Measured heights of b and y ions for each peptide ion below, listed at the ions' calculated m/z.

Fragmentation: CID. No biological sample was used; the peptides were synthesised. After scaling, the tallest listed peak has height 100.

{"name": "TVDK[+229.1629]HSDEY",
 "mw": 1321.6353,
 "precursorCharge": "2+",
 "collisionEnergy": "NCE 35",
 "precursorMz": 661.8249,
 "mass": [311.124, 405.737, 426.151, 449.253, 504.253, 506.767, 513.183, 561.767, 571.288, 611.301, 650.242, 673.408, 810.467, 897.499, 1007.500, 1012.526, 1122.526],
 "rel_int": [2, 14, 3, 23, 33, 44, 4, 46, 100, 5, 13, 15, 15, 2, 2, 4, 5],
 "ann": ["y(2)", "b(5)²⁺", "y(3)", "b(6)²⁺", "y(6)²⁺", "b(7)²⁺", "y(4)", "y(7)²⁺", "b(8)²⁺", "y(8)²⁺", "y(5)", "b(4)", "b(5)", "b(6)", "y(6)", "b(7)", "y(7)"]}

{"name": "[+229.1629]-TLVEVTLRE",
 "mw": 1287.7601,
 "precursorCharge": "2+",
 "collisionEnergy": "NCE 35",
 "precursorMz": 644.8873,
 "mass": [304.162, 331.218, 417.246, 444.302, 479.782, 518.293, 543.370, 571.361, 617.362, 672.413, 746.404, 771.481, 845.473, 872.529, 958.557, 985.613],
 "rel_int": [3, 18, 5, 29, 2, 9, 61, 100, 68, 71, 22, 31, 29, 29, 31, 9],
 "ann": ["y(2)", "b(1)", "y(3)", "b(2)", "y(8)²⁺", "y(4)", "b(3)", "b(8)²⁺", "y(5)", "b(4)", "y(6)", "b(5)", "y(7)", "b(6)", "y(8)", "b(7)"]}

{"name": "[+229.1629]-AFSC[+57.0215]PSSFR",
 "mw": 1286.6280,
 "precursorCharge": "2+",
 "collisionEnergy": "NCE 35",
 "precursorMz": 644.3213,
 "mass": [248.629, 301.207, 322.187, 377.171, 409.219, 420.687, 448.276, 494.221, 496.251, 535.308, 593.304, 695.338, 753.335, 792.391, 840.367, 879.423, 966.455, 987.435, 1113.524],
 "rel_int": [6, 38, 8, 7, 6, 15, 32, 3, 7, 43, 41, 100, 18, 4, 61, 37, 38, 78, 34],
 "ann": ["y(4)²⁺", "b(1)", "y(2)", "y(6)²⁺", "y(3)", "y(7)²⁺", "b(2)", "y(8)²⁺", "y(4)", "b(3)", "y(5)", "b(4)", "y(6)", "b(5)", "y(7)", "b(6)", "b(7)", "y(8)", "b(8)"]}

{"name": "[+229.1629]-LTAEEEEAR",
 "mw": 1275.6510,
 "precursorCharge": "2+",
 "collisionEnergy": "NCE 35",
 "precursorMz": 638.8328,
 "mass": [246.156, 343.254, 375.199, 417.185, 444.302, 467.709, 504.241, 515.339, 633.284, 644.382, 762.326, 773.424, 833.364, 902.467, 934.411, 1031.509, 1102.547],
 "rel_int": [57, 40, 53, 2, 27, 2, 58, 32, 22, 35, 14, 77, 32, 78, 86, 100, 43],
 "ann": ["y(2)", "b(1)", "y(3)", "y(7)²⁺", "b(2)", "y(8)²⁺", "y(4)", "b(3)", "y(5)", "b(4)", "y(6)", "b(5)", "y(7)", "b(6)", "y(8)", "b(7)", "b(8)"]}

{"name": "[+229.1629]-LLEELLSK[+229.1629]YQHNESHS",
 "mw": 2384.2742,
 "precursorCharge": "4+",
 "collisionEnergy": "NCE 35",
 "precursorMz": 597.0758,
 "mass": [230.095, 243.109, 330.141, 343.254, 355.646, 419.676, 453.560, 456.338, 459.183, 482.571, 501.207, 520.265, 557.960, 573.226, 585.381, 605.026, 643.040, 643.988, 679.836, 681.683, 686.054, 692.944, 710.285, 714.424, 715.065, 723.352, 760.751, 774.476, 779.894, 827.508, 836.436, 838.344, 900.958, 940.592, 1001.407],
 "rel_int": [6, 7, 4, 3, 4, 1, 2, 9, 3, 6, 6, 7, 13, 15, 21, 8, 12, 5, 14, 4, 46, 34, 22, 100, 68, 43, 7, 18, 24, 35, 4, 25, 2, 4, 5],
 "ann": ["y(4)²⁺", "y(2)", "y(3)", "b(1)", "y(6)²⁺", "y(7)²⁺", "y(9)³⁺", "b(2)", "y(4)", "y(10)³⁺", "y(8)²⁺", "y(11)³⁺", "y(12)³⁺", "y(5)", "b(3)", "b(11)³⁺", "b(12)³⁺", "y(14)³⁺", "y(9)²⁺", "y(15)³⁺", "b(13)³⁺", "b(8)²⁺", "y(6)", "b(4)", "b(14)³⁺", "y(10)²⁺", "b(15)³⁺", "b(9)²⁺", "y(11)²⁺", "b(5)", "y(12)²⁺", "y(7)", "y(13)²⁺", "b(6)", "y(8)"]}

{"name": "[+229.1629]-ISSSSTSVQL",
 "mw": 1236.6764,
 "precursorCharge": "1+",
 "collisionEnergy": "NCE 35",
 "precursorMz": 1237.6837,
 "mass": [430.286, 517.318, 604.350, 691.382, 792.430, 879.462, 895.437, 978.531, 1106.589],
 "rel_int": [5, 6, 10, 12, 23, 53, 1, 66, 100],
 "ann": ["b(2)", "b(3)", "b(4)", "b(5)", "b(6)", "b(7)", "y(9)", "b(8)", "b(9)"]}

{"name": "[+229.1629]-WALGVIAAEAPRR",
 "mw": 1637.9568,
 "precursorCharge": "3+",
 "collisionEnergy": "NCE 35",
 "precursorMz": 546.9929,
 "mass": [175.119, 214.640, 250.159, 314.680, 331.220, 350.198, 385.717, 416.250, 428.273, 442.259, 487.287, 491.793, 499.310, 520.304, 576.846, 600.371, 612.365, 628.353, 657.392, 699.390, 732.930, 756.461, 770.427, 869.545, 883.511, 940.582, 1011.619, 1140.661, 1211.699],
 "rel_int": [15, 6, 67, 5, 1, 10, 18, 8, 24, 15, 11, 6, 21, 10, 11, 9, 35, 16, 47, 16, 46, 100, 20, 21, 4, 9, 4, 17, 3],
 "ann": ["y(1)", "y(3)²⁺", "y(4)²⁺", "y(5)²⁺", "y(2)", "y(6)²⁺", "y(7)²⁺", "b(1)", "y(3)", "y(8)²⁺", "b(2)", "y(9)²⁺", "y(4)", "y(10)²⁺", "y(11)²⁺", "b(3)", "y(12)²⁺", "y(5)", "b(4)", "y(6)", "b(12)²⁺", "b(5)", "y(7)", "b(6)", "y(8)", "b(7)", "b(8)", "b(9)", "b(10)"]}

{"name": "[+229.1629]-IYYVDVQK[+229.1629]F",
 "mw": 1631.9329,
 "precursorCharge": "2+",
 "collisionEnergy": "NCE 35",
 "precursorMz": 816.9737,
 "mass": [343.254, 506.318, 523.344, 651.403, 669.381, 734.434, 750.471, 768.449, 865.498, 883.476, 964.567, 982.545, 1110.603, 1127.630, 1290.693],
 "rel_int": [31, 31, 21, 20, 38, 78, 96, 28, 42, 100, 33, 18, 15, 42, 61],
 "ann": ["b(1)", "b(2)", "y(2)", "y(3)", "b(3)", "b(8)²⁺", "y(4)", "b(4)", "y(5)", "b(5)", "y(6)", "b(6)", "b(7)", "y(7)", "y(8)"]}

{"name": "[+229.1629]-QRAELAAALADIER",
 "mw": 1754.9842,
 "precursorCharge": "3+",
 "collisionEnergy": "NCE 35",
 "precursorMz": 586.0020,
 "mass": [175.119, 293.187, 417.246, 429.738, 449.769, 485.288, 514.330, 520.806, 521.798, 532.273, 577.348, 603.310, 612.867, 621.838, 670.380, 699.889, 716.394, 726.922, 787.431, 791.444, 858.468, 1040.605, 1171.632],
 "rel_int": [3, 2, 27, 2, 2, 7, 30, 13, 3, 3, 7, 6, 10, 2, 100, 1, 5, 8, 6, 21, 4, 2, 1],
 "ann": ["y(1)", "b(3)²⁺", "y(3)", "y(8)²⁺", "b(6)²⁺", "b(7)²⁺", "b(2)", "b(8)²⁺", "y(10)²⁺", "y(4)", "b(9)²⁺", "y(5)", "b(10)²⁺", "y(12)²⁺", "b(11)²⁺", "y(13)²⁺", "y(6)", "b(12)²⁺", "y(7)", "b(13)²⁺", "y(8)", "b(8)", "y(11)"]}